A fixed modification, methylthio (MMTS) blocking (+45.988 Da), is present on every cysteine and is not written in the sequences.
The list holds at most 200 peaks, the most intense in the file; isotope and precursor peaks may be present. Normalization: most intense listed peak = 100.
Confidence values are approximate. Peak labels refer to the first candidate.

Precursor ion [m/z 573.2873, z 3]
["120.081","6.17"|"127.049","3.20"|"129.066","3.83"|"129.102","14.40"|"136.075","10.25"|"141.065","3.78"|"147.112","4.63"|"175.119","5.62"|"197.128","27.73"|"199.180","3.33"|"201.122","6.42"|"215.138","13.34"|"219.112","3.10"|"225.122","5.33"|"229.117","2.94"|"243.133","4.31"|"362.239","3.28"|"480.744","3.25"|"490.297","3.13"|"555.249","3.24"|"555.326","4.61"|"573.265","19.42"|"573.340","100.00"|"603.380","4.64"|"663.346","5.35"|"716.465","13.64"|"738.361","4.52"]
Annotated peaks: 147.112 (y1) | 362.239 (y3) | 490.297 (y4) | 603.380 (y5) | 716.465 (y6) | 738.361 (y13^2) | 243.133 (b2) | 129.102 (y1-H2O) | 225.122 (b2-H2O) | 215.138 (a2)
Putative peptide: ELGDDDEDLLIQSKK, fairly confident, 90%
Elemental formula: C72H120N18O30 | Precursor mass error: -1.0 ppm | Bonds covered: 6 of 14 | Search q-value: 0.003 | Protein: Transcriptional activator of sulfur metabolism MET4 (MET4, P32389) | Position in protein: 588-602 | Stretches of unproven order: E1-L2, G3-L9, S13-K14

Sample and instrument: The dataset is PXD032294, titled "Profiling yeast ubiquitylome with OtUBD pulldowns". The sample is from Saccharomyces cerevisiae. Recorded for this sample: material: whole cell lysate, affinity pulldown eluate; medium: YPD; time: mid-exponential phase. The proteins underwent trypsin digestion. These spectra were measured on Q Exactive.